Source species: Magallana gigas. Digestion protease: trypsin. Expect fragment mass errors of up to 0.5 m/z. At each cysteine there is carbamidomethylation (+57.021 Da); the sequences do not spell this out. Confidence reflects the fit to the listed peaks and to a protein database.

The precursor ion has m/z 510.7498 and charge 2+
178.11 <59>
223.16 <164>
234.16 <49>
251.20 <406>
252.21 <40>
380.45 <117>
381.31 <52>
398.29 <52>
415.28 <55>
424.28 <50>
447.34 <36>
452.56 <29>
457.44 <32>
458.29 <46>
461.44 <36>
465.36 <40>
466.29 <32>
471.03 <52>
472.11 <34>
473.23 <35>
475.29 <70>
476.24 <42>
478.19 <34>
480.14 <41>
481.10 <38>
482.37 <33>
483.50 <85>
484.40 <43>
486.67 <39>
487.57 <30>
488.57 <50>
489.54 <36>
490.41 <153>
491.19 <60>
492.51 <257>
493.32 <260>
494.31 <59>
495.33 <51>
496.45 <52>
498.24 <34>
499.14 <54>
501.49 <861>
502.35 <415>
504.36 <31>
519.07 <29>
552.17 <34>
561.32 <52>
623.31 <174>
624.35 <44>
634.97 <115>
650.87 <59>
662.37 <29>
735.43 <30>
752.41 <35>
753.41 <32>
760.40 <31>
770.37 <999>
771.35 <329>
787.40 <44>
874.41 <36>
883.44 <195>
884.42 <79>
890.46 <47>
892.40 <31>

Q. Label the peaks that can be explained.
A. 770.37: y6+ | 501.49: precursor-H2O++ | 251.20: b2+ | 771.35: y6+ iso1 | 883.44: y7+ | 623.31: y5+ | 223.16: a2+ | 884.42: y7+ iso1 | 398.29: b3+ | 234.16: y2+ | 624.35: y5+ iso1 | 787.40: b6+ | 874.41: b7+ | 752.41: y6-H2O+

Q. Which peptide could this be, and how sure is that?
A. HLFTCQSK
Estimated probability: 99%
Also possible: none in contention

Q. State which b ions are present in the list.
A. b2, b3, b6 and b7.

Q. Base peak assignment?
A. m/z 770.37, ion y6+, the last 6 residues (FTCQSK), charge 1+.

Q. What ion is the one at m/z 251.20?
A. m/z 251.20 is due to b2+, that is, the first 2 residues (HL), charge 1+.

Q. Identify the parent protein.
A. Mitochondria-eating protein C-terminal domain-containing protein (CGI_10011344, K1Q868), residues 826 to 833; it is shared, with other genes numbering 2.